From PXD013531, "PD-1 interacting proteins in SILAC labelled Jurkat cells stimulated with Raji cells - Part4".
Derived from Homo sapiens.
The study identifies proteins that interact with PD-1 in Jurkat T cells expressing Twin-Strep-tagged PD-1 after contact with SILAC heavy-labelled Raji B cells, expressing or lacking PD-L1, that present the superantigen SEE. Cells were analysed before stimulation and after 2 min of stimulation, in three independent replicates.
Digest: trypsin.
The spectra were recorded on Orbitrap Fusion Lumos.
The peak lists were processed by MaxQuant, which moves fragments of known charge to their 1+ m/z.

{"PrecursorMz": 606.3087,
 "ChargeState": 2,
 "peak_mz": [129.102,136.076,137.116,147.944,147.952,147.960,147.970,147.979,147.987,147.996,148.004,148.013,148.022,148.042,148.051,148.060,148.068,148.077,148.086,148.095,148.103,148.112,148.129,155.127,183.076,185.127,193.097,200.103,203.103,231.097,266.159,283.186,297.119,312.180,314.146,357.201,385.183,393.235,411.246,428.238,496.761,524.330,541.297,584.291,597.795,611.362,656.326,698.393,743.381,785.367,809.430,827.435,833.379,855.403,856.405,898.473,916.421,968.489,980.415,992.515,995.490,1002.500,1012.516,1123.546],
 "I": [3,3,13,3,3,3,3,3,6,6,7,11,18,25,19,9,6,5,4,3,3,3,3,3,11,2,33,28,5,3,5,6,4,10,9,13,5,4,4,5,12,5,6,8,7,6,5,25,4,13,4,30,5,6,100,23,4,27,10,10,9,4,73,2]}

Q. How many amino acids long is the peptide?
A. Length: 11 residues.

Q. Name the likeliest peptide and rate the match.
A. AQNAESSLQQK(+8)
Assignment confidence: 0.99

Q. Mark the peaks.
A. 155.127: y1 | 283.186: y2 | 411.246: y3 | 524.330: y4 | 611.362: y5 | 698.393: y6 | 827.435: y7 | 898.473: y8 | 1012.516: y9 | 200.103: b2 | 314.146: b3 | 385.183: b4 | 137.116: y1-18 | 266.159: y2-17 | 393.235: y3-18 | 809.430: y7-18 | 995.490: y9-17 | 1123.546: y10-17 | 183.076: b2-17 | 297.119: b3-17 | 597.795: precursor-17^2

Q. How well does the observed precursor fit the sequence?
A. Expected m/z 606.3089; deviation -0.4 ppm.

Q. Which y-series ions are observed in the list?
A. y1, y2, y3, y4, y5, y6, y7, y8 and y9.

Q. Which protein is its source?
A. RUN and FYVE domain-containing protein 1 (RUFY1, Q96T51), residues 470 to 480.

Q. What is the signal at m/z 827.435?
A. What appears at m/z 827.435 is y7, namely the last 7 residues (ESSLQQK), charge 1+.